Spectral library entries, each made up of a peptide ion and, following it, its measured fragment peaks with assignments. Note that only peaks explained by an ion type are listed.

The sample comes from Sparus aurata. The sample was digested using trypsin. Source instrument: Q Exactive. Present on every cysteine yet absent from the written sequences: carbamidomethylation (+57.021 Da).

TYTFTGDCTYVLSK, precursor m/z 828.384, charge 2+
peak_mz 120.080 | rel 130 | id imm(F)
peak_mz 129.101 | rel 138 | id y1-H2O+
peak_mz 130.085 | rel 75 | id y1-NH3+
peak_mz 136.075 | rel 221 | id imm(Y)
peak_mz 147.112 | rel 142 | id y1+
peak_mz 221.127 | rel 247 | id internal TF-CO
peak_mz 234.143 | rel 233 | id y2+
peak_mz 237.122 | rel 999 | id a2+
peak_mz 249.121 | rel 124 | id internal TF
peak_mz 265.116 | rel 395 | id b2+
peak_mz 347.226 | rel 218 | id y3+
peak_mz 348.153 | rel 230 | id b3-H2O+
peak_mz 366.163 | rel 121 | id b3+
peak_mz 446.294 | rel 101 | id y4+
peak_mz 495.221 | rel 37 | id b4-H2O+
peak_mz 609.357 | rel 57 | id y5+
peak_mz 687.316 | rel 62 | id y12-H2O++
peak_mz 687.818 | rel 63 | id y12-H2O++ 13C
peak_mz 710.403 | rel 38 | id y6+
peak_mz 870.434 | rel 93 | id y7+
peak_mz 985.456 | rel 52 | id y8+
peak_mz 1042.480 | rel 278 | id y9+
peak_mz 1143.525 | rel 314 | id y10+
peak_mz 1290.595 | rel 148 | id y11+
peak_mz 1391.643 | rel 161 | id y12+
Conf.: confident